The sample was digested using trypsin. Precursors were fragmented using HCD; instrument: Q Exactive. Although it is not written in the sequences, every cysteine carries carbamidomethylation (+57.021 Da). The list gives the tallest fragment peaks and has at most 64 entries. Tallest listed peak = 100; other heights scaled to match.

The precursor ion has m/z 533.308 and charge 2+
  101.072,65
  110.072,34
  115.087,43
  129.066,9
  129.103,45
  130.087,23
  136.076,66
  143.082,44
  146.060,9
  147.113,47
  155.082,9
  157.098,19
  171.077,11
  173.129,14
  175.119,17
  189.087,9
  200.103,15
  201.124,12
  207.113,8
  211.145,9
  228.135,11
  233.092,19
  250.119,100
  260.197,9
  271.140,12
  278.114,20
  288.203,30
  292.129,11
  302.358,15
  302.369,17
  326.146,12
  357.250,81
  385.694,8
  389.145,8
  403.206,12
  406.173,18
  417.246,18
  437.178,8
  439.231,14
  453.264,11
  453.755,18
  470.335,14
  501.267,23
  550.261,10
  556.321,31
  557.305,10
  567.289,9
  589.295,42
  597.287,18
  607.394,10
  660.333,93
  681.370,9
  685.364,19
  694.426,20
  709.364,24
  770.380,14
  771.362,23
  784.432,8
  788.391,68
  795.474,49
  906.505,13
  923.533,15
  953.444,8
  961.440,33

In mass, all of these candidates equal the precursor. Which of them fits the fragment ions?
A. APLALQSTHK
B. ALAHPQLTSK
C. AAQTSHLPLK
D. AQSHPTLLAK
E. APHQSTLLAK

Chosen: C (AAQTSHLPLK). In terms of matched b and y ions, the counts are 2 for A, 1 for B, 11 for C, 2 for D and 1 for E.

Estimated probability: 99%
Annotation: y1+ 147.113, y2+ 260.197, y3+ 357.250, y4+ 470.335, y5+ 607.394, y6+ 694.426, y7+ 795.474, y8+ 923.533, b2+ 143.082, b3+ 271.140, b7+ 709.364, y1-H2O+ 129.103, y1-NH3+ 130.087, y8-NH3+ 906.505, y8-H2O++ 453.264, y8-NH3++ 453.755, a2+ 115.087, a7+ 681.370, internal-TSH 326.146, internal-TSHL 439.231, Imm-Q 101.072, Imm-H 110.072